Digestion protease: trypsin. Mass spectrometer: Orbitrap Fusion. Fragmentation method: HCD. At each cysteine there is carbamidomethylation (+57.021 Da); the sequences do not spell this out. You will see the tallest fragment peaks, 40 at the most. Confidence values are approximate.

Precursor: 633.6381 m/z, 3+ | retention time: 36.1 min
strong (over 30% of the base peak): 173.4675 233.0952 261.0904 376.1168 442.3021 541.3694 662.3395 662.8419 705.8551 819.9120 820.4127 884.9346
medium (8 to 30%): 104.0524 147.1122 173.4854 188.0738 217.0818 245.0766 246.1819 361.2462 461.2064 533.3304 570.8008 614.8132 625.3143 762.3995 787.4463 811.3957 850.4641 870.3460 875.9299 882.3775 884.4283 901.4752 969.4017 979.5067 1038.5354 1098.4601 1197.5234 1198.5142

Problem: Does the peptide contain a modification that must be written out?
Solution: The answer is no.

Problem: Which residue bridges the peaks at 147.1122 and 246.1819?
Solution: It works out to 99.0697, which fits valine (V) (residue mass 99.0684).

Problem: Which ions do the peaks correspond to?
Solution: 104.0524 imm(M), 147.1122 y_1, 217.0818 int(ED-CO), 233.0952 a_2, 245.0766 int(ED), 246.1819 y_2, 261.0904 b_2, 376.1168 b_3, 442.3021 y_4, 541.3694 y_5, 662.3395 y_12^2+, 662.8419 y_12^2+ isotope, 705.8551 y_13^2+, 762.3995 y_14^2+, 787.4463 y_7, 811.3957 y_15-NH3^2+, 819.9120 y_15^2+, 820.4127 y_15^2+ isotope, 875.9299 y_16-NH3^2+, 884.4283 y_16^2+, 884.9346 y_16^2+ isotope, 901.4752 y_8, 1038.5354 y_9

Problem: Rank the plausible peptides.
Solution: MEDLSPSTHNMDVPVVK (0.99)

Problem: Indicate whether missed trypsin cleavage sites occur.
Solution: No.

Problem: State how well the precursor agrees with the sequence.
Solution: Calculated m/z 633.6377 implies an error of +0.6 ppm.